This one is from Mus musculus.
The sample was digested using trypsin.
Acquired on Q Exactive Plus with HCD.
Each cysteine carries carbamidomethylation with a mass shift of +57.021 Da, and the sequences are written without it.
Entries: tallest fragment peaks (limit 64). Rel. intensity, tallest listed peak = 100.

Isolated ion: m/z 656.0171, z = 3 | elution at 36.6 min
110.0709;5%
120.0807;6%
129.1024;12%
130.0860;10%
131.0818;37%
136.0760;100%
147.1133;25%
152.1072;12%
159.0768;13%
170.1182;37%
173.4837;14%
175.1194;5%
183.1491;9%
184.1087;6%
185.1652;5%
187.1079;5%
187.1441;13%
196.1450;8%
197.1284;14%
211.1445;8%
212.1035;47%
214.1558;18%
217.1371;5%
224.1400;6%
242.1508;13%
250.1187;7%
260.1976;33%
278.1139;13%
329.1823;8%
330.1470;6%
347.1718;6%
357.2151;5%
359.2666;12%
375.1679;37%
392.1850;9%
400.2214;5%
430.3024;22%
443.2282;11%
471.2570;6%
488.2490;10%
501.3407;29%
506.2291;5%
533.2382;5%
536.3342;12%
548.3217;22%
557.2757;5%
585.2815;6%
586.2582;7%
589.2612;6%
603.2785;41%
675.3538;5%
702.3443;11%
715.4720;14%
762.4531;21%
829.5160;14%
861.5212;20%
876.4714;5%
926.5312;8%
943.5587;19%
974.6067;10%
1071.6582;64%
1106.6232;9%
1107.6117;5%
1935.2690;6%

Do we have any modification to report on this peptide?
Yes, the peptide is modified: hydroxyisobutyrylation on K12.

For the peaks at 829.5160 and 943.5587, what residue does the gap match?
Observed 114.0427, residue mass 114.0429, matched to asparagine (N).

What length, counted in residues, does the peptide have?
17 residues.

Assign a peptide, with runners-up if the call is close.
SAPNYLDVYNNK[+86.0368]AAVLK
Conf.: 0.90

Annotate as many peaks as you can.
129.1024  y1-H2O
130.0860  y1-NH3
131.0818  a2
136.0760  immonium Y
147.1133  y1
159.0768  b2
242.1508  internal AAV
260.1976  y2
357.2151  internal K[+86.0368]AA
359.2666  y3
375.1679  internal PNY
392.1850  internal YLD
400.2214  internal NK[+86.0368]A
430.3024  y4
443.2282  internal NNK[+86.0368]
471.2570  internal NK[+86.0368]AA
488.2490  internal PNYL
501.3407  y5
506.2291  internal NYLD
533.2382  b5
603.2785  internal PNYLD
702.3443  internal PNYLDV
715.4720  y6
829.5160  y7
926.5312  y8-NH3
943.5587  y8
1106.6232  y9

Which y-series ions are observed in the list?
y1, y2, y3, y4, y5, y6, y7, y8 and y9.

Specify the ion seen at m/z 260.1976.
The signal at m/z 260.1976 corresponds to y2, namely the last 2 residues (LK), charge 1+.

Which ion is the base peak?
Peak m/z 136.0760 -> immonium Y: the immonium ion of tyrosine.